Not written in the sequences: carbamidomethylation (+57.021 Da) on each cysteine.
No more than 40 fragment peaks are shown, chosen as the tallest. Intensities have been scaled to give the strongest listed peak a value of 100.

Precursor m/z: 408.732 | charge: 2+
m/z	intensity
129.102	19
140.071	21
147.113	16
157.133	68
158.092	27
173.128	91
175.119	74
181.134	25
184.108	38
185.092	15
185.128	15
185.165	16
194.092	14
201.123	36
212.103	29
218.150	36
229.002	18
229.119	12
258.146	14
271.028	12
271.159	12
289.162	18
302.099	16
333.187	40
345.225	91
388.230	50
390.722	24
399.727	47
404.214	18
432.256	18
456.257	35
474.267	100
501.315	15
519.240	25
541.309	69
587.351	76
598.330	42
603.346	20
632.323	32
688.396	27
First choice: QTIEGLR, firm
Mods: none
Intensity explained: 37%
Protein: Probable multifunctional mycocerosic acid synthase membrane-associated Mas (mas, I6Y231)
Location: 1806-1812
Precursor neutral mass: 815.449 Da
Fragment assignments:
129.102	19	unassigned
140.071	21	unassigned
147.113	16	unassigned
157.133	68	unassigned
158.092	27	y1-NH3+
173.128	91	unassigned
175.119	74	y1+
181.134	25	unassigned
184.108	38	unassigned
185.092	15	unassigned
185.128	15	unassigned
185.165	16	unassigned
194.092	14	unassigned
201.123	36	unassigned
212.103	29	b2-H2O+
218.150	36	unassigned
229.002	18	unassigned
229.119	12	unassigned
258.146	14	unassigned
271.028	12	unassigned
271.159	12	unassigned
289.162	18	unassigned
302.099	16	unassigned
333.187	40	unassigned
345.225	91	y3+
388.230	50	unassigned
390.722	24	unassigned
399.727	47	parent-H2O++
404.214	18	unassigned
432.256	18	unassigned
456.257	35	y4-H2O+
474.267	100	y4+
501.315	15	unassigned
519.240	25	unassigned
541.309	69	unassigned
587.351	76	y5+
598.330	42	unassigned
603.346	20	unassigned
632.323	32	unassigned
688.396	27	y6+

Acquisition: This sample is of Mycobacterium tuberculosis H37Rv origin. The sample was digested using trypsin. Spectra were acquired on Orbitrap Eclipse.